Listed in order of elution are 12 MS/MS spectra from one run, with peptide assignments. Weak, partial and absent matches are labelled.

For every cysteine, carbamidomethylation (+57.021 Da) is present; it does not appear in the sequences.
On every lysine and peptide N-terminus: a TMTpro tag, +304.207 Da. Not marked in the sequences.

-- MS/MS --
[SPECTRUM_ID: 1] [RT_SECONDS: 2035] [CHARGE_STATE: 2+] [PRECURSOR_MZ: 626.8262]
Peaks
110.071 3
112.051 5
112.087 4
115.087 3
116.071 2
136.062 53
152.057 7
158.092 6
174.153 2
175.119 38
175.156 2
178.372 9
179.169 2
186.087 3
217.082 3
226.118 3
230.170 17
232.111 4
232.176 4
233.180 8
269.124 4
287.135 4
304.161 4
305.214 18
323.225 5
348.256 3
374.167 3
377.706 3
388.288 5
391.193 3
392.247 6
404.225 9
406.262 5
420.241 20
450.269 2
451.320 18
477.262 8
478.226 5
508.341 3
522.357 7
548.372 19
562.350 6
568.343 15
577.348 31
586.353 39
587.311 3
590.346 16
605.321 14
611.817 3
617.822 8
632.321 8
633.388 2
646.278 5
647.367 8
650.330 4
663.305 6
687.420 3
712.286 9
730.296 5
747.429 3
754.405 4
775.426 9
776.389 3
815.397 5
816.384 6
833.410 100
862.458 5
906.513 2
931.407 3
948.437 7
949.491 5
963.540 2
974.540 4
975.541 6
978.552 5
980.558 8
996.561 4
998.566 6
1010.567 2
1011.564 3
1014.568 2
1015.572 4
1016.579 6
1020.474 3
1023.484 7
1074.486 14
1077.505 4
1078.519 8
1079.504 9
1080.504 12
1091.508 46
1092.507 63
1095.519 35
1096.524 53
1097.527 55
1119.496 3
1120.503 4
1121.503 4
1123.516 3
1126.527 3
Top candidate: DGLGQSSER (very strong, 99%)
Elemental formula: C44[13C]7H86N14[15N]2O20
Explained intensity: 29%
From protein: Leucine-rich repeat flightless-interacting protein 1 (Lrrfip1, Q3UZ39)
Location: 447-455
Taxon: Mus musculus
Peak assignments: 112.09 immonium R-17 | 158.09 y1-17 | 175.12 y1 | 287.14 y2-17 | 304.16 y2 | 305.21 whole tag | 374.17 y3-17 | 391.19 y3 | 392.25 a1 | 420.24 b1 | 477.26 b2 | 478.23 y4 | 562.35 a3 | 590.35 b3 | 617.82 parent-18^2+ | 646.28 y6-17 | 647.37 b4 | 663.31 y6 | 747.43 a5 | 775.43 b5 | 776.39 y7 | 815.40 y8-18 | 816.38 y8-17 | 833.41 y8 | 862.46 b6 | 949.49 b7

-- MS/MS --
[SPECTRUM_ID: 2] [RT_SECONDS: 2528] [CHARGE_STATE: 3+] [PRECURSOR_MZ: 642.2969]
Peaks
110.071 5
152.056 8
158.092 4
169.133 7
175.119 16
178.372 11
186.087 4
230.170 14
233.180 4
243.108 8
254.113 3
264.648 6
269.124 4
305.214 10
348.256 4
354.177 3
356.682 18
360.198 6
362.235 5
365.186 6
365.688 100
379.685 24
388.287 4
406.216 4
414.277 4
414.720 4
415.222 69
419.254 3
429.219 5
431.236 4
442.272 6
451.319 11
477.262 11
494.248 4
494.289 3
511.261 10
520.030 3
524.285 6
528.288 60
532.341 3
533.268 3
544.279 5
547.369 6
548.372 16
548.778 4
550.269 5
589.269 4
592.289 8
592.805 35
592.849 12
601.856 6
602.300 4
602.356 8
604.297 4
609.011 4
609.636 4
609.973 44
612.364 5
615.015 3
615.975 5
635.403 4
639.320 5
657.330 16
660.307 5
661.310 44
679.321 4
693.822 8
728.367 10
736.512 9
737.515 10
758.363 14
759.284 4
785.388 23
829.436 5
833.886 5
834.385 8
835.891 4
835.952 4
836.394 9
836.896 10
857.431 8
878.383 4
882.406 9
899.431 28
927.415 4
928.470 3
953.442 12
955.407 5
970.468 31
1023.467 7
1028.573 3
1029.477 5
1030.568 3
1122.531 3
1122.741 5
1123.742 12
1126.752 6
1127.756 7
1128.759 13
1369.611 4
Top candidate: GDDS[Phospho]PVANGAEPAGQR (very strong, 99%)
Elemental formula: C69[13C]7H123N22[15N]2O32P
Explained intensity: 36%
From protein: Epsin-3 (Epn3, Q91W69)
Location: 254-269
Taxon: Mus musculus
Peak assignments: 158.09 y1-17 | 175.12 y1 | 243.11 internal ANG | 264.65 y5^2+ | 305.21 whole tag | 354.18 internal PAGQ | 360.20 y3 | 362.24 b1 | 431.24 y4 | 477.26 b2 | 511.26 y5-17 | 528.29 y5 | 592.29 b3 | 609.64 parent-98^3+ | 639.32 y6-18 | 657.33 y6 | 661.31 b4-98 | 728.37 y7 | 758.36 b5-98 | 759.28 b4 | 785.39 y8 | 857.43 b6-98 | 882.41 y9-17 | 899.43 y9 | 927.42 a6 | 928.47 b7-98 | 953.44 y10-17 | 955.41 b6 | 970.47 y10

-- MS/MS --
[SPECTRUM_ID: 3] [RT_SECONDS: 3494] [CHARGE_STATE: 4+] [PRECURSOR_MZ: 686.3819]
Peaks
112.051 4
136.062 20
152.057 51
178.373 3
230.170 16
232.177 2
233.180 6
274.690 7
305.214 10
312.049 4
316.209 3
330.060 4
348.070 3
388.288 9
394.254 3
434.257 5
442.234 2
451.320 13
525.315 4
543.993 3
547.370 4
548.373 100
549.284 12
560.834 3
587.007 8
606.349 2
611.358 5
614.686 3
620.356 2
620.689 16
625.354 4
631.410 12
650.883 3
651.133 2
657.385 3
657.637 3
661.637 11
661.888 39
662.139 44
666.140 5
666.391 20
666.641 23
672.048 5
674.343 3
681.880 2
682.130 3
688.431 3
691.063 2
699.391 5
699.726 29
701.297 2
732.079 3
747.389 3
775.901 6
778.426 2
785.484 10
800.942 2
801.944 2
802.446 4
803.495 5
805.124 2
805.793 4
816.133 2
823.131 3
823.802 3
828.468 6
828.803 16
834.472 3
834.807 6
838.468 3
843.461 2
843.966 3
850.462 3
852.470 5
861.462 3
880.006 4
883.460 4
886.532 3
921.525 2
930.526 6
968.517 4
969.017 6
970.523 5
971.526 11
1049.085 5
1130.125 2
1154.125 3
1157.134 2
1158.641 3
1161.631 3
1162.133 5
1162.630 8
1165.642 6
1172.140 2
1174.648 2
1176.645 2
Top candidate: EDSKKEETPGT[Phospho]PK (strong, 95%)
Elemental formula: C92[13C]28H201N20[15N]8O40P
Explained intensity: 44%
From protein: Translocation protein SEC62 (Sec62, Q8BU14)
Location: 148-160
Taxon: Mus musculus
Peak assignments: 274.69 y2^2+ | 305.21 whole tag | 316.21 y3-98^2+ | 434.26 b1 | 442.23 y5^2+ | 451.32 y1 | 543.99 b6^3+ | 548.37 y2 | 549.28 b2 | 587.01 b7^3+ | 620.69 b8^3+ | 631.41 y3-98 | 661.89 parent-98^4+ | 662.14 parent-98^4+ isotope | 672.05 b10^3+ | 681.88 parent-18^4+ | 682.13 parent-17^4+ | 688.43 y4-98 | 732.08 y11^3+ | 785.48 y5-98 | 880.01 b7^2+ | 883.46 y5 | 886.53 y6-98 | 921.53 b8-18^2+ | 930.53 b8^2+ | 1049.09 b11-98^2+

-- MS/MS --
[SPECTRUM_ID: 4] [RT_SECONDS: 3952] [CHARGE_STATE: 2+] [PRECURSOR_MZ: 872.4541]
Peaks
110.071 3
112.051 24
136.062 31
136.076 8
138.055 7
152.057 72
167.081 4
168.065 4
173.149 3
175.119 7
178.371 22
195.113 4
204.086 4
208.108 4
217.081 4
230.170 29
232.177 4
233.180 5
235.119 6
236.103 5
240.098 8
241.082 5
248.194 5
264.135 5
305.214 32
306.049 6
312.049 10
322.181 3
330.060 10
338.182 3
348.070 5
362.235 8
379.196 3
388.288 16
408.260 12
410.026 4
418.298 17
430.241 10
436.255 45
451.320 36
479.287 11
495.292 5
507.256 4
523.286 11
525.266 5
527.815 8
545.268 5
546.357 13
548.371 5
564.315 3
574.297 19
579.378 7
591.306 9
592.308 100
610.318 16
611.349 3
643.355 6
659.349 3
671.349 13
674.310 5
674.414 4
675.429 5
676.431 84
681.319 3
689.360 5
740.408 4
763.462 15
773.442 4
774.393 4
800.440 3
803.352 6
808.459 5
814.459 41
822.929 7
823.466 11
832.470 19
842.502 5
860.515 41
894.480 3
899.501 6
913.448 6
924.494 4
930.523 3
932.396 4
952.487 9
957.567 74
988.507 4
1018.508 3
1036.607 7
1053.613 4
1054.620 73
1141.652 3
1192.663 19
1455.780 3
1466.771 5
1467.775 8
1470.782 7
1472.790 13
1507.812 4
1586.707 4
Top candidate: MSS[Phospho]PPPSPQK (very strong, 98%)
Elemental formula: C61[13C]14H125N14[15N]4O24PS
Explained intensity: 46%
From protein: Fibronectin type-III domain-containing protein 3A (Fndc3a, Q8BX90)
Location: 201-210
Taxon: Mus musculus
Peak assignments: 195.11 internal PP | 305.21 whole tag | 379.20 internal PPPS | 408.26 a1 | 436.26 b1 | 451.32 y1 | 479.29 y6^2+ | 495.29 a2 | 507.26 internal PPSPQ | 523.29 b2 | 527.82 y7^2+ | 579.38 y2 | 592.31 b3-98 | 676.43 y3 | 689.36 b4-98 | 763.46 y4 | 823.47 parent-98^2+ | 842.50 y5-18 | 860.52 y5 | 957.57 y6 | 1036.61 y7-18 | 1054.62 y7

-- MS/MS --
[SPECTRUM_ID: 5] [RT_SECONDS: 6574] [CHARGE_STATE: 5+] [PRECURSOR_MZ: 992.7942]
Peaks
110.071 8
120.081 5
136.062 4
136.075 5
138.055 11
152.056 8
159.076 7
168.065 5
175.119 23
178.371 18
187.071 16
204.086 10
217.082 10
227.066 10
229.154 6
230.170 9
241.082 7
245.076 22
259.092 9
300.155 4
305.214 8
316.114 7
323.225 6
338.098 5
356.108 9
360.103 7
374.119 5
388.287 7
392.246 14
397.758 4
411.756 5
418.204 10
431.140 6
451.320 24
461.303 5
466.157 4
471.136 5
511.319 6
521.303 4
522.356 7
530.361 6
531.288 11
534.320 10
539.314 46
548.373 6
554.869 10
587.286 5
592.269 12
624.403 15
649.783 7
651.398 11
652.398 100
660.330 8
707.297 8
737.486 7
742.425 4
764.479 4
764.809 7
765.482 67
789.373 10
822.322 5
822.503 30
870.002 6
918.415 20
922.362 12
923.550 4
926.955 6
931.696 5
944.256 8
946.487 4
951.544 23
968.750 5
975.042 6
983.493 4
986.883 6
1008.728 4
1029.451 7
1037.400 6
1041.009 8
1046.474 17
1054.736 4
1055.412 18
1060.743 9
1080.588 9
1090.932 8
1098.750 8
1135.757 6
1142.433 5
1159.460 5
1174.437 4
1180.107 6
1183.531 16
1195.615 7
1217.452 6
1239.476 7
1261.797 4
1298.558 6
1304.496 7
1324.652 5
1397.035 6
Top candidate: SFLLGEEDEDEDS[Phospho]STEWECHAHEAEDDDDHQEEELGADR (weak, 45%); else SFLLGEEDEDEDSS[Phospho]TEWECHAHEAEDDDDHQEEELGADR (weak, 40%); else SFLLGEEDEDEDSST[Phospho]EWECHAHEAEDDDDHQEEELGADR (very weak, 15%)
From protein: Putative ribosome-binding factor A, mitochondrial (Rbfa, Q6P3B9)
Location: 299-337
Taxon: Mus musculus
Peak assignments, taking the likeliest candidate: 110.07 immonium H | 120.08 immonium F | 159.08 internal GE-28 | 175.12 y1 | 187.07 internal GE | 217.08 internal ED-28 | 227.07 internal ED-18 | 241.08 internal EE-18 | 245.08 internal ED | 259.09 internal EE | 300.16 internal LGE | 305.21 whole tag | 316.11 internal GEE | 356.11 internal EED-18 | 360.10 internal DED | 374.12 internal EED | 392.25 b1 | 418.20 y4 | 431.14 internal GEED | 511.32 a2 | 521.30 b2-18 | 531.29 y5 | 539.31 b2 | 592.27 y10^2+ | 624.40 a3 | 649.78 y11^2+ | 652.40 b3 | 660.33 y6 | 707.30 y12^2+ | 737.49 a4 | 764.81 y13^2+ | 765.48 b4 | 789.37 y7 | 822.32 y14^2+ | 822.50 b5 | 918.42 y8 | 922.36 y16^2+ | 923.55 a6 | 931.70 y23^3+ | 951.54 b6 | 986.88 y17^2+ | 1029.45 y9-17 | 1037.40 y26^3+ | 1046.47 y9 | 1055.41 y18^2+ | 1080.59 b7 | 1090.93 y19^2+ | 1159.46 y20^2+ | 1183.53 y10 | 1195.62 b8 | 1239.48 y21^2+ | 1298.56 y11 | 1324.65 b9 | 1397.04 y23^2+

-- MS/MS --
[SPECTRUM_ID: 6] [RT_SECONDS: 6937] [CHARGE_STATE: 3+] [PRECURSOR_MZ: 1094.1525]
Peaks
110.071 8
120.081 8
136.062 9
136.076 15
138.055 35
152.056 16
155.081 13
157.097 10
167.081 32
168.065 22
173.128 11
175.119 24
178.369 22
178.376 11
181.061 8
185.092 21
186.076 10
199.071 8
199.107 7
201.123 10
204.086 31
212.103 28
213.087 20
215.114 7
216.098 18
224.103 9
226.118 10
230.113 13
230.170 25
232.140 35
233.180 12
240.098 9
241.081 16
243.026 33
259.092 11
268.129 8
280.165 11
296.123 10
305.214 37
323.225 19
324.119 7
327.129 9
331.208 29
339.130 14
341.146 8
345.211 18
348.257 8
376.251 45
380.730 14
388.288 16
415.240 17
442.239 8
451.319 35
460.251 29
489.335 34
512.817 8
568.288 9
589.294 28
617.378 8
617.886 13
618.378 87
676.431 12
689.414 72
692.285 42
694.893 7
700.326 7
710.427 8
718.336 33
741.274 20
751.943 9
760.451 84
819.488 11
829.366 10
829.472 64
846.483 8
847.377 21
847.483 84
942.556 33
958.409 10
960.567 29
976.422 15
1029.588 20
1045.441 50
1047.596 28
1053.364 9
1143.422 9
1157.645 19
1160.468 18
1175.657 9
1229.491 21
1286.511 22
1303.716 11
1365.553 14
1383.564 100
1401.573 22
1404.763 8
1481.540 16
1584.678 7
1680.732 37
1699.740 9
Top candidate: ALEAASLSQQTPSLPGS[Phospho]DS[Phospho]EEEEEVGR (moderate, 70%); else ALEAASLSQQTPS[Phospho]LPGSDS[Phospho]EEEEEVGR (very weak, 25%)
From protein: Ribosomal RNA-processing protein 8 (Rrp8, Q9DB85)
Location: 46-72
Taxon: Mus musculus
Peak assignments, taking the likeliest candidate: 155.08 internal PG | 157.10 internal VG | 167.08 internal PS-18 | 173.13 internal SL-28 | 175.12 y1 | 185.09 internal PS | 199.11 internal TP | 201.12 internal SL | 212.10 internal QT-18 | 215.11 y2-17 | 216.10 internal SQ | 230.11 internal QT | 232.14 y2 | 241.08 internal EE-18 | 259.09 internal EE | 305.21 whole tag | 331.21 y3 | 348.26 a1 | 376.25 b1 | 442.24 y4-18 | 460.25 y4 | 489.34 b2 | 589.29 y5 | 618.38 b3 | 689.41 b4 | 700.33 y6-18 | 718.34 y6 | 741.27 y13-98^2+ | 760.45 b5 | 819.49 a6 | 829.37 y7-18 | 829.47 b6-18 | 847.38 y7 | 847.48 b6 | 942.56 b7-18 | 958.41 y8-18 | 960.57 b7 | 976.42 y8 | 1029.59 b8-18 | 1045.44 y9-98 | 1047.60 b8 | 1143.42 y9 | 1157.65 b9-18 | 1160.47 y10-98 | 1175.66 b9 | 1303.72 b10 | 1404.76 b11 | 1481.54 y13-98

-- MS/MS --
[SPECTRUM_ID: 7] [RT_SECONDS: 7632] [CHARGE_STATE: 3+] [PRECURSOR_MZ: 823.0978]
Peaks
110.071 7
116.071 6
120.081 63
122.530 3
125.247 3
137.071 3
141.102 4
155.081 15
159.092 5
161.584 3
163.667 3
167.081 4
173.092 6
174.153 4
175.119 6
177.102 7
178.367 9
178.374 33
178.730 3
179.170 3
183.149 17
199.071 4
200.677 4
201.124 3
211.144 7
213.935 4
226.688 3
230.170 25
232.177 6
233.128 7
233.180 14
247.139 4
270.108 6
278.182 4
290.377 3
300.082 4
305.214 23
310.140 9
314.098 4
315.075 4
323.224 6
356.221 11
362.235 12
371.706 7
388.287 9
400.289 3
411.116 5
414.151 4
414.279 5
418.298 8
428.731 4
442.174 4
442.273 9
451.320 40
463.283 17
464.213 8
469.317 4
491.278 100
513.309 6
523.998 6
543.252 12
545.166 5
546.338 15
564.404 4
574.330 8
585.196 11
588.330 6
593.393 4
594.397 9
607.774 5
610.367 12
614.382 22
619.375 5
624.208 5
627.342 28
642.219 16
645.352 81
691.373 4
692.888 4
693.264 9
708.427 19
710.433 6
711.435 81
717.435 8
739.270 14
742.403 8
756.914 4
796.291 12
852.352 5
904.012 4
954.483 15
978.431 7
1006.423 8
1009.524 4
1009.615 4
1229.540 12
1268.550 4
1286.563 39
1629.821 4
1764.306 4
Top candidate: GEPGPPDCDGPLFLPYK (very strong, 99%)
Elemental formula: C101[13C]14H173N21[15N]4O32S
Explained intensity: 58%
From protein: Ribosome-binding protein 1 (Rrbp1, Q99PL5)
Location: 838-854
Taxon: Mus musculus
Peak assignments: 120.08 immonium F | 155.08 internal PG | 183.15 internal PL-28 | 211.14 internal PL | 270.11 internal DGP | 305.21 whole tag | 310.14 internal PPD | 356.22 y3^2+ | 362.24 b1 | 451.32 y1 | 463.28 a2 | 464.21 internal PGPPD | 491.28 b2 | 545.17 internal PDCDG | 585.20 internal PPDCD | 588.33 b3 | 614.38 y2 | 627.34 b4-18 | 642.22 internal PPDCDG | 645.35 b4 | 711.44 y3 | 742.40 b5 | 954.48 b7 | 1229.54 b9 | 1268.55 b10-18 | 1286.56 b10

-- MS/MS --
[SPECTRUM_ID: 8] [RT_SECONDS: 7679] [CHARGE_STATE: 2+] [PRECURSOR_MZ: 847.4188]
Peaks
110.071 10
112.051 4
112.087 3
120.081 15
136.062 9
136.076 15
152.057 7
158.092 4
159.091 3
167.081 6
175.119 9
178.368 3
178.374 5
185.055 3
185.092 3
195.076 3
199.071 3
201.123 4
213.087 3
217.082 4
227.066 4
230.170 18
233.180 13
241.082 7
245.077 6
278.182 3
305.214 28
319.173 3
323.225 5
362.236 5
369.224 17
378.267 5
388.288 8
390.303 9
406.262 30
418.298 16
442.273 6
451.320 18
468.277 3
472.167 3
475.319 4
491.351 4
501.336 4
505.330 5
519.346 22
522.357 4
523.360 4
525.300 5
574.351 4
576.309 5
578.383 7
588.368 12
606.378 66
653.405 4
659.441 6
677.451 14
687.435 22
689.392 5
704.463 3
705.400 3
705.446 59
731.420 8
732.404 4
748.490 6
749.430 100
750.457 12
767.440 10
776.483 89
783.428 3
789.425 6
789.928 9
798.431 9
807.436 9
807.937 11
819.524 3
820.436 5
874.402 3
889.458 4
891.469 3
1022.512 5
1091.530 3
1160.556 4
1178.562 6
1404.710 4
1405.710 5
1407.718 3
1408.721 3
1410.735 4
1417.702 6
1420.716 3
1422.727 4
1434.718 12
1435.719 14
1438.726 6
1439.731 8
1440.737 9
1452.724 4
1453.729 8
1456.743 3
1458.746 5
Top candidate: LSS[Phospho]MAMISGLSGR (strong, 90%)
Elemental formula: C61[13C]7H122N17[15N]2O24PS2
Explained intensity: 13%
From protein: Myosin light chain kinase, smooth muscle (Mylk, Q6PDN3)
Location: 1780-1792
Taxon: Mus musculus
Peak assignments: 112.09 immonium R-17 | 158.09 y1-17 | 175.12 y1 | 305.21 whole tag | 319.17 y3 | 390.30 a1 | 418.30 b1 | 505.33 b2 | 574.35 b3-98 | 576.31 y6 | 689.39 y7 | 798.43 parent-98^2+ | 820.44 y8 | 874.40 b5 | 891.47 y9 | 1022.51 y10 | 1091.53 y11-98 | 1178.56 y12-98

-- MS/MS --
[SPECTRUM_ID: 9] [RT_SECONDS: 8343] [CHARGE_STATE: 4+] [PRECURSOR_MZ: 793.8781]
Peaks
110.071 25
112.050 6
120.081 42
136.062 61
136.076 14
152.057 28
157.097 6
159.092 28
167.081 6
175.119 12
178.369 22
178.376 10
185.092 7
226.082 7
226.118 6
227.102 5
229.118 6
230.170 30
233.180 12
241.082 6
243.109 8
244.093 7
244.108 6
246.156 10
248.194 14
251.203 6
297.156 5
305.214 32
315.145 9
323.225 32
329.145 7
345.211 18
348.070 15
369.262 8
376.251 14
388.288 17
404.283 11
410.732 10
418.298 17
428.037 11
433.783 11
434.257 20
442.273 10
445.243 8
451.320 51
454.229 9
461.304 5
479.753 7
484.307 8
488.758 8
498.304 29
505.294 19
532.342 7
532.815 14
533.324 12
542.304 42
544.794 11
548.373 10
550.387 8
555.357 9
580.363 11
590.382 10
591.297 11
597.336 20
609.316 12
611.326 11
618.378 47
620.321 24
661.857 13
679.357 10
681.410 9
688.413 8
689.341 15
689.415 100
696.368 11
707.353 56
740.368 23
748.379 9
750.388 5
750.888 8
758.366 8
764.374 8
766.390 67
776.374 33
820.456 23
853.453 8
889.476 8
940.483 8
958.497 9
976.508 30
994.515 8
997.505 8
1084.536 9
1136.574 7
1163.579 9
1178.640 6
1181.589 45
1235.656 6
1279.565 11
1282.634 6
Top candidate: AELAMSSLAGWQNETPSGSLES[Phospho]PAQAR (very strong, 98%)
Elemental formula: C125[13C]7H212N35[15N]2O49PS
Explained intensity: 34%
From protein: Ankyrin-3 (Ank3, G5E8K5)
Location: 1774-1800
Taxon: Mus musculus
Peak assignments: 159.09 immonium W | 175.12 y1 | 246.16 y2 | 297.16 internal PAQ | 305.21 whole tag | 315.15 internal AGW | 329.15 internal PSGS | 376.25 b1 | 505.29 b2 | 542.30 y5 | 590.38 a3 | 591.30 y12-98^2+ | 611.33 y6-98 | 618.38 b3 | 689.42 b4 | 740.37 y7-98 | 820.46 b5 | 853.45 y8-98 | 889.48 b6-18 | 940.48 y9-98 | 976.51 b7-18 | 994.52 b7 | 997.51 y10-98 | 1084.54 y11-98 | 1178.64 b9 | 1181.59 y12-98 | 1235.66 b10 | 1279.57 y12 | 1282.63 y13-98

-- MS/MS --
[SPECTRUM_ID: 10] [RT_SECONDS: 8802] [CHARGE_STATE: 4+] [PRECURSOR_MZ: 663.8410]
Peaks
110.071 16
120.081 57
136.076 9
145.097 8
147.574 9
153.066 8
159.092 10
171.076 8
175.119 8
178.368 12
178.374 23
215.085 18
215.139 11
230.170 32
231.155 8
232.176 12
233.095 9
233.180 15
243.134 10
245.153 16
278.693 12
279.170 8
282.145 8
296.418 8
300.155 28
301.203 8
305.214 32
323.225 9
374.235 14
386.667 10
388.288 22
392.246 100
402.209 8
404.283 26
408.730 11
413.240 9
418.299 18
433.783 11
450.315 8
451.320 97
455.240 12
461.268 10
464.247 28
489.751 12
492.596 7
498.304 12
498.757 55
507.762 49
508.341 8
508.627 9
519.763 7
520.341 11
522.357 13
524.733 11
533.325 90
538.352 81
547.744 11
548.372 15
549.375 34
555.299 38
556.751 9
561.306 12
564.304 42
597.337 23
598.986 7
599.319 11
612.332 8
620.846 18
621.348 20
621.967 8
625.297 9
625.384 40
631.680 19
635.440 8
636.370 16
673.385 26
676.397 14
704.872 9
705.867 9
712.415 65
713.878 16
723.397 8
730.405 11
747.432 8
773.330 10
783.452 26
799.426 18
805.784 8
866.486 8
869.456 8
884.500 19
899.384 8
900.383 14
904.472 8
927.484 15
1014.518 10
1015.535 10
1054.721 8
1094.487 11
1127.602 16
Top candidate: SPPSGS[Phospho]QSLLEGIMTASSSK (very strong, 98%)
Elemental formula: C97[13C]14H189N24[15N]4O41PS
Explained intensity: 34%
From protein: 182 kDa tankyrase-1-binding protein (Tnks1bp1, P58871)
Location: 1437-1456
Taxon: Mus musculus
Peak assignments: 282.15 internal PPS | 300.16 internal LEG | 305.21 whole tag | 392.25 b1 | 413.24 internal LLEG | 451.32 y1 | 520.34 y2-18 | 538.35 y2 | 625.38 y3 | 673.39 b4 | 712.42 y4 | 730.41 b5 | 783.45 y5 | 799.43 b6-98 | 866.49 y6-18 | 884.50 y6 | 927.48 b7-98 | 1014.52 b8-98 | 1015.54 y7 | 1094.49 b8-18 | 1127.60 b9-98

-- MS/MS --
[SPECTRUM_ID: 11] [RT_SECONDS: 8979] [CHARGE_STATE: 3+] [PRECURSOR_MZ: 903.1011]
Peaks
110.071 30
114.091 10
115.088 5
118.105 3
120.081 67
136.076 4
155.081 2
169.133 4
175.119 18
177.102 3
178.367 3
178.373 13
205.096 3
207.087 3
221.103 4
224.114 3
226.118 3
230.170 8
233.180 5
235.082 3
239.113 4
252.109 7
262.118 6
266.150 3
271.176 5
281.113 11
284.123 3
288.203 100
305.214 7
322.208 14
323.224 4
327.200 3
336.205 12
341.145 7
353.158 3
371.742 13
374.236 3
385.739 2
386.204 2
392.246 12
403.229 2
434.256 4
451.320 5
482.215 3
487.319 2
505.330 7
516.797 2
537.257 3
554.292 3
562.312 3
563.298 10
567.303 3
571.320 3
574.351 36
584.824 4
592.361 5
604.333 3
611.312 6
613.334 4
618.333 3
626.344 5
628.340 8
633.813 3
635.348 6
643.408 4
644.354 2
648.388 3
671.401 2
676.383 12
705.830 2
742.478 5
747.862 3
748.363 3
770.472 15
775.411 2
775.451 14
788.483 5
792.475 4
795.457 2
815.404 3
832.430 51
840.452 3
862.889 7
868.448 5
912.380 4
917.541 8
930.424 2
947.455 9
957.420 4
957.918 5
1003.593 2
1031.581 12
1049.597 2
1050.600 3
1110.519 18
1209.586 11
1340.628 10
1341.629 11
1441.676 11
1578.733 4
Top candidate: SLS[Phospho]PVFNHTMVYDGFGPADLR (very strong, 99%)
Elemental formula: C113[13C]7H181N28[15N]2O37PS
Explained intensity: 68%
From protein: Synaptotagmin-like protein 1 (Sytl1, Q99N80)
Location: 473-493
Taxon: Mus musculus
Peak assignments: 110.07 immonium H | 120.08 immonium F | 136.08 immonium Y | 155.08 internal GP | 175.12 y1 | 177.10 internal GF-28 | 205.10 internal GF | 221.10 internal HT-18 | 224.11 internal NH-28 | 226.12 internal GPA | 239.11 internal HT | 252.11 internal NH | 262.12 internal FN | 271.18 y2-17 | 284.12 internal PAD | 288.20 y2 | 305.21 whole tag | 341.15 internal GPAD | 353.16 internal NHT | 386.20 y3-17 | 392.25 b1 | 403.23 y3 | 487.32 b2-18 | 505.33 b2 | 554.29 y5-17 | 571.32 y5 | 574.35 b3-98 | 584.82 b8-98^2+ | 611.31 y6-17 | 628.34 y6 | 633.81 b8^2+ | 635.35 b9-98^2+ | 671.40 b4-98 | 770.47 b5-98 | 775.41 y7 | 815.40 y8-17 | 832.43 y8 | 840.45 a5 | 868.45 b5 | 917.54 b6-98 | 930.42 y9-17 | 947.46 y9 | 1031.58 b7-98 | 1110.52 y10 | 1209.59 y11 | 1340.63 y12 | 1341.63 y12 isotope | 1441.68 y13 | 1578.73 y14

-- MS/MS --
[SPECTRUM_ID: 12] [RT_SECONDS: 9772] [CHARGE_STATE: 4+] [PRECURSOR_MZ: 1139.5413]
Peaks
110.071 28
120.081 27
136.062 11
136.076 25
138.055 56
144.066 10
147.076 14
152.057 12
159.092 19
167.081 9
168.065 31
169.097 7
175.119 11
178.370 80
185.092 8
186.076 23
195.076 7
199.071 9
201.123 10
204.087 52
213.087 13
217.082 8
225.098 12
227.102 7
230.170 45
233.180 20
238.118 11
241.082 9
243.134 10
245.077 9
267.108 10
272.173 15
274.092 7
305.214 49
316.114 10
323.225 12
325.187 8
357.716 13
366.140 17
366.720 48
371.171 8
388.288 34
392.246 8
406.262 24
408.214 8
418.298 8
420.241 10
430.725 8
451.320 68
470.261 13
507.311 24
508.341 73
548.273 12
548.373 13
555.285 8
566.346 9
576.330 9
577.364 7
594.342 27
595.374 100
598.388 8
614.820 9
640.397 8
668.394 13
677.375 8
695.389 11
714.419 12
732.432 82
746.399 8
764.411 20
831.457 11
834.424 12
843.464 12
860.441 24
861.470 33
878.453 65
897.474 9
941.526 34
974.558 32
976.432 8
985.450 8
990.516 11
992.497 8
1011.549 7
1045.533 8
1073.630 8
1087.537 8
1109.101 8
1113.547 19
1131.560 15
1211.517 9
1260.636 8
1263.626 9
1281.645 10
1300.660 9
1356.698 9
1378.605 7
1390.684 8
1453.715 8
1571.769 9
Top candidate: TTSTS[Phospho]NPSS[Phospho]PAPDWYKDFVTDTDAEVLEHSGK (moderate, 65%); else TTSTS[Phospho]NPS[Phospho]SPAPDWYKDFVTDTDAEVLEHSGK (very weak, 10%)
Peak assignments, taking the likeliest candidate: 110.07 immonium H | 120.08 immonium F | 136.08 immonium Y | 159.09 immonium W | 167.08 internal PS-18 | 169.10 internal PA | 185.09 internal PS | 199.07 internal TD-18 | 201.12 internal VT | 213.09 internal PD | 217.08 internal TD | 225.10 internal HS | 243.13 internal LE | 267.11 internal EH | 305.21 whole tag | 316.11 internal DAE | 357.72 y4-18^2+ | 366.72 y4^2+ | 406.26 b1 | 451.32 y1 | 507.31 b2 | 508.34 y2 | 566.35 a3 | 576.33 b3-18 | 577.36 y3-18 | 594.34 b3 | 595.37 y3 | 677.38 b4-18 | 695.39 b4 | 714.42 y4-18 | 732.43 y4 | 764.41 b5-98 | 843.46 y5-18 | 861.47 y5 | 878.45 b6-98 | 897.47 internal DWYK | 974.56 y6 | 976.43 b6 | 1073.63 y7

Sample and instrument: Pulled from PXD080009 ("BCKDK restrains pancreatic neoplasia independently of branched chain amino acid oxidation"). The sample was sourced from Mus musculus. Mouse pancreas tissue from a KRAS G12D PanIN model was analysed to study the role of BCKDK and BCKDH complex loss in pancreatic neoplasia. Phosphopeptides were enriched and quantified with TMT 16-plex labelling. The sample: material: pancreas tissue; extract: phosphopeptide enrichment (Fe-NTA). Enzyme used for proteolysis: trypsin. Instrument: Orbitrap Fusion Lumos; fragmentation: HCD.